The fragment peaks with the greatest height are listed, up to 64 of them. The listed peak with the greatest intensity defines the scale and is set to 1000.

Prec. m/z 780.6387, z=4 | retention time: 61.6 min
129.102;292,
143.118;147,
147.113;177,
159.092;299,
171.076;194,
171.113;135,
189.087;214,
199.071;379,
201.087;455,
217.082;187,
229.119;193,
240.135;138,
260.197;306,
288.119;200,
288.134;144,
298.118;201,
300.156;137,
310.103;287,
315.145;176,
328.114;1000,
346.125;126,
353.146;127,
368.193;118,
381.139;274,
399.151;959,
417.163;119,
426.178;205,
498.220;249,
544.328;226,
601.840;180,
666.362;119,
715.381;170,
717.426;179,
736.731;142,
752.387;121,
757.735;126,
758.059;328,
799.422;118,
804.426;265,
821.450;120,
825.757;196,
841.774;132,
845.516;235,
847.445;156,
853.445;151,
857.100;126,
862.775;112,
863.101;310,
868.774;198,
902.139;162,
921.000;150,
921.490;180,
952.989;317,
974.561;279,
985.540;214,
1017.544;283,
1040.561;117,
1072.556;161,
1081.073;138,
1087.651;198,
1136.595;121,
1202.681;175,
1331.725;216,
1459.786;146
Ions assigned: y1-H2O 129.102; int(AV-CO) 143.118; y1 147.113; immonium W 159.092; int(AV) 171.113; a2 189.087; b2-H2O 199.071; int(EA) 201.087; b2 217.082; int(VE) 229.119; y2 260.197; int(SEA) 288.119; int(EAV) 300.156; int(WQ) 315.145; b3-H2O 328.114; b3 346.125; b4-H2O 399.151; b4 417.163; b5-H2O 498.220; y9++ 544.328; y10++ 601.840; y11++ 666.362; y6 717.426; y14-CH4SO++ 821.450; y20+++ 825.757; y7 845.516; y14++ 853.445; y21+++ 868.774; y16++ 952.989; y8 974.561; y18-NH3++ 1072.556; y18++ 1081.073; y9 1087.651; y19-NH3++ 1136.595; y10 1202.681; y11 1331.725; y12 1459.786
Suggested sequence: ESEAVEWQQKAQM(ox)VQEDLEKTRAELK
Assignment confidence: 99%
Mods: oxidation on M13
Formula: C132H215N37O48S
Precursor error: +0.5 ppm
Intensity explained: 65%
Backbone bonds with an ion: 17 of 25
Order not fixed by the main ion series: E1-S2, W7-Q8, Q9-K10, A11-Q12, M13-V14, T21-E24

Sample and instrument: Taxon: Homo sapiens. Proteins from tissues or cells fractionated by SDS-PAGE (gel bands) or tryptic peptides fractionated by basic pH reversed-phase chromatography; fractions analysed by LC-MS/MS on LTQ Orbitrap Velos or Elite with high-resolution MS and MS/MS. Recorded for this sample: clinical group: histologically normal; time: fetal; material: ovary; extract: basic reversed-phase peptide fractionation; method: basic reversed-phase fractionation, LTQ Orbitrap Elite; fraction: 08. The enzyme used for digestion was trypsin. The technique used to fragment the peptides was HCD.